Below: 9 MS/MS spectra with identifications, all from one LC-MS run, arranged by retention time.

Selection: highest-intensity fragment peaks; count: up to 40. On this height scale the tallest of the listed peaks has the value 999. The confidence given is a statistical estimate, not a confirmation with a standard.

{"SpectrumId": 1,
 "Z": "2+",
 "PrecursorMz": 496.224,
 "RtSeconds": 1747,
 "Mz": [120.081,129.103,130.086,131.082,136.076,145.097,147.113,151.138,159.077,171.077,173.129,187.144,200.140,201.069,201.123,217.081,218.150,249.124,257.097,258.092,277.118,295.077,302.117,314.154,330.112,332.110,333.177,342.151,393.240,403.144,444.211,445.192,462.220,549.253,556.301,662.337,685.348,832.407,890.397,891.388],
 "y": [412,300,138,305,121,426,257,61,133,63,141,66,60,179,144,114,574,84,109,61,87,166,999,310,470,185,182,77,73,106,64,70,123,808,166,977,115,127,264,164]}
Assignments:
147.113 y1 +K
218.150 y2 +A
333.177 y3 +D
462.220 y4 +E
549.253 y5 +S
662.337 y6 +L
890.397 y7 +C[+125.0477]
330.112 b2 +TC[+125.0477]
129.103 y1-H2O
130.086 y1-NH3
200.140 y2-H2O
201.123 y2-NH3
444.211 y4-H2O
445.192 y4-NH3
302.117 a2
217.081 int. SE
314.154 int. C[+125.0477]L-CO
332.110 int. SED
342.151 int. C[+125.0477]L
403.144 int. SEDA
First choice: TC[+125.0477]LSEDAK
Match confidence: strong
Could also be: nothing close
Protein's organism: Homo sapiens
Measured neutral mass: 990.433 Da

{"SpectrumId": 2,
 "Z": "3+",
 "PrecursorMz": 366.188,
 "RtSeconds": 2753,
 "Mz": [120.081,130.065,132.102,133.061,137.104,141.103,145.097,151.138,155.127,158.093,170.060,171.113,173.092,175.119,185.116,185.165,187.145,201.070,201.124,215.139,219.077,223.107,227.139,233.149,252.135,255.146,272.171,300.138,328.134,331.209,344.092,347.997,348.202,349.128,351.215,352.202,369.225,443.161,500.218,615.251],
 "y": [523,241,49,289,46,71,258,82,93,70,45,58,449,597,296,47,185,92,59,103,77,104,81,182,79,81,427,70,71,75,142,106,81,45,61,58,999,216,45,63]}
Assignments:
175.119 y1 +R
272.171 y2 +P
369.225 y3 +P
185.116 y3++
173.092 b2 +TA
500.218 b4 +VC[+125.0477]
615.251 b5 +D
158.093 y1-NH3
255.146 y2-NH3
351.215 y3-H2O
352.202 y3-NH3
145.097 a2
171.113 int. AV
300.138 int. VC[+125.0477]-CO
328.134 int. VC[+125.0477]
344.092 int. C[+125.0477]D
443.161 int. VC[+125.0477]D
First choice: TAVC[+125.0477]DIPPR
Match confidence: strong
Could also be: nothing close
Measured neutral mass: 1095.542 Da

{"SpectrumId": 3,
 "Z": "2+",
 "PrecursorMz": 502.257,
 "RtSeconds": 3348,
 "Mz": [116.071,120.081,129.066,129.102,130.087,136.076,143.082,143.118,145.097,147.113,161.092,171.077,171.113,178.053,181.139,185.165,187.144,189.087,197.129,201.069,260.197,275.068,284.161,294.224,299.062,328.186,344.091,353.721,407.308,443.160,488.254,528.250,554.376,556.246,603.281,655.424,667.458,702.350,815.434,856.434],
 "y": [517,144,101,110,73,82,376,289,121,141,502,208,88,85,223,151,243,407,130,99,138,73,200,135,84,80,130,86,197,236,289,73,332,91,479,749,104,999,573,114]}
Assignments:
147.113 y1 +K
260.197 y2 +L
488.254 y3 +C[+125.0477]
603.281 y4 +D
702.350 y5 +V
815.434 y6 +I
189.087 b2 +ST
129.102 y1-H2O
130.087 y1-NH3
171.077 b2-H2O
284.161 b3-H2O
161.092 a2
328.186 int. IVD
344.091 int. DC[+125.0477]
443.160 int. VDC[+125.0477]
556.246 int. IVDC[+125.0477]
First choice: STIVDC[+125.0477]LK
Match confidence: strong
Could also be: nothing close
Protein's organism: Homo sapiens
Measured neutral mass: 1002.499 Da

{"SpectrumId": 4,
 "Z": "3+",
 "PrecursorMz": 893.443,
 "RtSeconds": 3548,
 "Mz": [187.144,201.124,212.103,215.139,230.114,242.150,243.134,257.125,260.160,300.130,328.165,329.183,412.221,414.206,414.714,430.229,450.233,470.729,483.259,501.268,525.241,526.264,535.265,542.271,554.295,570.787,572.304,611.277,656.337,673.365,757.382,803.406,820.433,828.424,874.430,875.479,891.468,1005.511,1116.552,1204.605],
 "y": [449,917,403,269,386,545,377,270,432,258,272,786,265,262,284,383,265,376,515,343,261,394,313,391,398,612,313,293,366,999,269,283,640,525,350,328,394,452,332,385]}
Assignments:
260.160 y2 +QI
673.365 y5 +K[GG]GN
820.433 y6 +F
891.468 y7 +A
1005.511 y8 +N
1204.605 y10 +AQ
201.124 b2 +TV
329.183 b3 +Q
430.229 b4 +T
501.268 b5 +A
572.304 b6 +A
757.382 b8 +AN
828.424 b9 +A
242.150 y2-H2O
243.134 y2-NH3
656.337 y5-NH3
803.406 y6-NH3
1116.552 y9-NH3
412.221 b4-H2O
483.259 b5-H2O
554.295 b6-H2O
212.103 int. QT-H2O
230.114 int. QT
257.125 int. AAN
300.130 int. GNQ
542.271 int. K[GG]GNQ
First choice: TVQTAAANAASTAASSAAQNAFK[GG]GNQI
Match confidence: very strong
Could also be: nothing close
Mods: a diglycine remnant of ubiquitin on K23
Formula: C110H180N36O42
Protein's organism: Homo sapiens
Measured neutral mass: 2677.307 Da
Stretches of unproven order: T1-V2, A7-N8, A10-A17, A18-Q19, K23-N25, Q26-I27

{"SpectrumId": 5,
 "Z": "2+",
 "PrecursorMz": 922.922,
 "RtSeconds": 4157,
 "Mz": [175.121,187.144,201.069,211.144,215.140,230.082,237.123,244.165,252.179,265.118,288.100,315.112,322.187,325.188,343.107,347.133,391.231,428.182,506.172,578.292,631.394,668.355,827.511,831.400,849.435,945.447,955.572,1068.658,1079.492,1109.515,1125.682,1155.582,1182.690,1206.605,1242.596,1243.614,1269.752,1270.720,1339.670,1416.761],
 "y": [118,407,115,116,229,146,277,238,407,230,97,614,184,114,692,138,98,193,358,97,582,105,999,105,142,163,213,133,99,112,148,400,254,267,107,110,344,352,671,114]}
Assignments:
244.165 y2 +PK
391.231 y3 +F
831.400 y6 +YYN
945.447 y7 +N
1155.582 y9 +PL
578.292 y9++
1242.596 y10 +S
1339.670 y11 +P
343.107 b2 +NC[+125.0477]
506.172 b3 +Y
315.112 a2
325.188 int. PLN
First choice: NC[+125.0477]YPSPLNYYNFPK
Match confidence: strong
Could also be: nothing close
Protein's organism: Homo sapiens
Measured neutral mass: 1843.829 Da
Looks chimeric with: TYYM[Oxidation]SGGLQPVPIVFR, charge 2, m/z 922.48; its peaks: y1 175.121, b2 265.118, y2 322.187, b3 428.182, y5 631.394, y7 827.511, y8 955.572, y9 1068.658, y10 1125.682, y13 1416.761

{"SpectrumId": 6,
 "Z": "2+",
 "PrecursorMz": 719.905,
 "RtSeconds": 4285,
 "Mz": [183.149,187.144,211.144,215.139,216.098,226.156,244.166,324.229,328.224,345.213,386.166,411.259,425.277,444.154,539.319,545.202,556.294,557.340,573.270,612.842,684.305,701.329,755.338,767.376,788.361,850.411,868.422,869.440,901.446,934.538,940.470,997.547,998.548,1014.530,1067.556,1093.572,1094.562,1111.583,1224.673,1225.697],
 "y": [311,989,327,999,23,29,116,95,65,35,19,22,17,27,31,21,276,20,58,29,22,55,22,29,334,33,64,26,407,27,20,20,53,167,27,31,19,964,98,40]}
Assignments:
244.166 y2 +PK
345.213 y3 +T
573.270 y4 +C[+125.0477]
701.329 y5 +Q
788.361 y6 +S
901.446 y7 +I
1014.530 y8 +L
1111.583 y9 +P
556.294 y9++
1224.673 y10 +I
612.842 y10++
215.139 b2 +TI
328.224 b3 +I
425.277 b4 +P
226.156 y2-H2O
684.305 y5-NH3
1093.572 y9-H2O
1094.562 y9-NH3
187.144 a2
183.149 int. IP-CO
211.144 int. IP
216.098 int. SQ
324.229 int. IIP
411.259 int. PLIS
444.154 int. SQC[+125.0477]
539.319 int. PLISQ
545.202 int. SQC[+125.0477]T
767.376 int. PLISQC[+125.0477]
First choice: TIIPLISQC[+125.0477]TPK
Match confidence: strong
Could also be: nothing close
Protein's organism: Homo sapiens
Measured neutral mass: 1437.795 Da

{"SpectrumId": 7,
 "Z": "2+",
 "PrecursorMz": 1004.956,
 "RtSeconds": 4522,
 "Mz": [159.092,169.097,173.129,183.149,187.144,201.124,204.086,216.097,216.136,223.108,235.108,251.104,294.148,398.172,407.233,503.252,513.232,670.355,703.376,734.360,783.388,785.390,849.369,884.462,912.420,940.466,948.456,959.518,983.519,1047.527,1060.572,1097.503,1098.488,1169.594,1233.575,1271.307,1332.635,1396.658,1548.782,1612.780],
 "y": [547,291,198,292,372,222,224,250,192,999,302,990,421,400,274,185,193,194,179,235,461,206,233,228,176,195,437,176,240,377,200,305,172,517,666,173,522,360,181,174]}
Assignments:
294.148 y2 +M[+15.9949]K
407.233 y3 +I
734.360 y5 +C[+125.0477]V
948.456 y7 +VD
1047.527 y8 +V
1233.575 y10 +GE
1396.658 y11 +Y
251.104 b2 +SY
398.172 b3 +F
785.390 y6-CH4SO
884.462 y7-CH4SO
983.519 y8-CH4SO
1169.594 y10-CH4SO
223.108 a2
216.097 int. SQ
235.108 int. FS
First choice: SYFSQYGEVVDC[+125.0477]VIM[+15.9949]K
Match confidence: strong
Could also be: nothing close
Protein's organism: Homo sapiens
Measured neutral mass: 2007.897 Da

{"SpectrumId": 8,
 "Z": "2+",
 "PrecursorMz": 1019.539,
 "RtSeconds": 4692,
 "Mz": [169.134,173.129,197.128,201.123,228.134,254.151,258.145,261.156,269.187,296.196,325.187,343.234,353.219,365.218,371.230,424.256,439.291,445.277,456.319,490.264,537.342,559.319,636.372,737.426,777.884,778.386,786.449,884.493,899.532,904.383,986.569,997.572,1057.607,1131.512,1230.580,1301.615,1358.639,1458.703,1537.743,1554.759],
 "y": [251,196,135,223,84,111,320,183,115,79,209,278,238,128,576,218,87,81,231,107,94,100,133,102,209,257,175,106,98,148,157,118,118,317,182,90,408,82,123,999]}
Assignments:
490.264 y5
904.383 y8 +C[+125.0477]AD
1131.512 y10 +IN
1230.580 y11 +V
1301.615 y12 +A
1358.639 y13 +G
1554.759 y15 +PV
777.884 y15++
201.123 b2 +IS
371.230 b4 +LG
258.145 y3-NH3
1537.743 y15-NH3
296.196 b3-H2O
353.219 b4-H2O
173.129 a2
343.234 a4
169.134 int. PV-CO
197.128 int. PV
228.134 int. IN
254.151 int. PVG
325.187 int. PVGA
424.256 int. PVGAV
537.342 int. PVGAVI
778.386 y15++ M+1
First choice: ISLGLPVGAVINC[+125.0477]ADNTGAK
Match confidence: strong
Could also be: nothing close
Protein's organism: Homo sapiens
Measured neutral mass: 2037.063 Da
Looks chimeric with: TVPPAVTGITFLSGGQSEEEASINLNAINK, charge 3, m/z 1019.87; its peaks: y2 261.156, y4 445.277, y5 559.319, y7 786.449, y8 899.532, y9 986.569, y10 1057.607

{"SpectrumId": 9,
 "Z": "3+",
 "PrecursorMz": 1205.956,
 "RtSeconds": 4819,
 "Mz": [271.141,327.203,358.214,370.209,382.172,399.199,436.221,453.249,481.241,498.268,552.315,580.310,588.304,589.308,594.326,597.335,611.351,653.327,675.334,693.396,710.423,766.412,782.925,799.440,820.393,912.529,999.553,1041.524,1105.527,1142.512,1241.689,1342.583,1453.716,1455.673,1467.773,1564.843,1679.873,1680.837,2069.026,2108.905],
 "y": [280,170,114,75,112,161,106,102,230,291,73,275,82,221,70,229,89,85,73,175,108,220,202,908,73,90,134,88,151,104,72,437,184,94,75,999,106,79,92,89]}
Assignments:
589.308 y4
799.440 y6 +PI
912.529 y7 +I
999.553 y8 +S
1241.689 y9 +K[+114.0429]
1467.773 y11 +PE
1564.843 y12 +P
782.925 y12++
1679.873 y13 +D
2069.026 y17
1453.716 y24++
271.141 b3 +GNV
399.199 b4 +Q
498.268 b5 +V
597.335 b6 +V
710.423 b7 +I
382.172 b4-NH3
481.241 b5-NH3
580.310 b6-NH3
693.396 b7-NH3
327.203 int. VQV
358.214 int. IPF
588.304 int. PFLTE
653.327 int. PPEK[+114.0429]S
675.334 int. PFLTES
766.412 int. PPEK[+114.0429]SI
First choice: GNVQVVIPFLTESYSSSQDPPEK[+114.0429]SIPIC[+125.0477]TLK
Match confidence: strong
Could also be: nothing close
Protein's organism: Homo sapiens
Measured neutral mass: 3614.846 Da

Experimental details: Material from Homo sapiens was analysed. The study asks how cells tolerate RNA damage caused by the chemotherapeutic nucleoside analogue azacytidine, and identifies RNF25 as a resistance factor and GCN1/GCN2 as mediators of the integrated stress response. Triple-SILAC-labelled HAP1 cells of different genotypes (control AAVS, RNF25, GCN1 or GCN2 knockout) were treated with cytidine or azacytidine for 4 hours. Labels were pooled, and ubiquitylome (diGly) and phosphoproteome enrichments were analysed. Conditions of this sample: strain: HAP1; material: cells; dose: 5 µM; time: 4 hours; extract: diGly (ubiquitin remnant) peptide enrichment. For digestion, trypsin was used. The instrument was Q Exactive Plus, and the fragmentation method was HCD.